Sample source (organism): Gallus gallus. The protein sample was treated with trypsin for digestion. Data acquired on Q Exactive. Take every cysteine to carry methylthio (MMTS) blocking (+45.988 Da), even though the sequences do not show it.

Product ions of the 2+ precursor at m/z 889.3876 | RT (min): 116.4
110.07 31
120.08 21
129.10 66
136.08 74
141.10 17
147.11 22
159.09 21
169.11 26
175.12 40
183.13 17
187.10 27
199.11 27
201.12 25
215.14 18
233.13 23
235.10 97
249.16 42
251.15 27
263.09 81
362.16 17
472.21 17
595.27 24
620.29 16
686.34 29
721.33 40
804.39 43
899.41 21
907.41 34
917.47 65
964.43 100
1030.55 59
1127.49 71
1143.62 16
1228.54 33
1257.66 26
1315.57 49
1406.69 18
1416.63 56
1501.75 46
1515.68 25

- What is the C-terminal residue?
  Arginine (R).

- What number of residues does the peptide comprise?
  Its length is 15 residues.

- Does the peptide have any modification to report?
  None.

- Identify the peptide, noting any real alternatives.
  CIVTSTYGWTANMER 99%

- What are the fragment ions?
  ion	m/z
imm. Y	136.08
imm. W	159.09
y1	175.12
int. VT	201.12
a2	235.10
b2	263.09
b3	362.16
y6	721.33
y7	907.41
y8	964.43
y9	1127.49
y10	1228.54
y11	1315.57
y12	1416.63
y13	1515.68